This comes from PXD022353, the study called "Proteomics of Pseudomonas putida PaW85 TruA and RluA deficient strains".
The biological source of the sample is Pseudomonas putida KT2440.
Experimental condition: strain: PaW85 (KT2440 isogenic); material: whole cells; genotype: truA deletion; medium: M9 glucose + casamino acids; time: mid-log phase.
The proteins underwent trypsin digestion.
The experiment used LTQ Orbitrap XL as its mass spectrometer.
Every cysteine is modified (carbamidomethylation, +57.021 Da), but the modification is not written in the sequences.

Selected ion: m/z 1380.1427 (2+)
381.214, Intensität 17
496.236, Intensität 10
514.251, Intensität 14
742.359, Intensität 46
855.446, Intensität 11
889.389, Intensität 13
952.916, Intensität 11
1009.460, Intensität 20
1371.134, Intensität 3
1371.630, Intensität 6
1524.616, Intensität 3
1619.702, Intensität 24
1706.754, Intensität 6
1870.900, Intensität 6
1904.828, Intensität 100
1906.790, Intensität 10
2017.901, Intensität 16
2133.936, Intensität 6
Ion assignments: 381.214 (y3); 496.236 (y4); 889.389 (y7); 1619.702 (y13); 1706.754 (y14); 1904.828 (y16); 952.916 (y16(2+)); 2017.901 (y17); 1009.460 (y17(2+)); 514.251 (b5); 742.359 (b7); 855.446 (b8); 1870.900 (b17); 1371.134 (parent-H2O(2+)); 1371.630 (parent-NH3(2+))
Top candidate: LAAEELDLPTSPYHFADTYEDYAK, 0.90
Chemical formula: C126H179N27O43; Share of listed intensity explained: 94%; Bond coverage: 8 of 23; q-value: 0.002; From protein: Formate-dependent phosphoribosylglycinamide formyltransferase (purT, Q88MW1); Position in protein: 120-143; Organism: Pseudomonas putida; Observed mass: 2758.271 Da; Order taken from the database: L1-E5, L6-D7, P9-T10, P12-D17, T18-E20, Y22-K24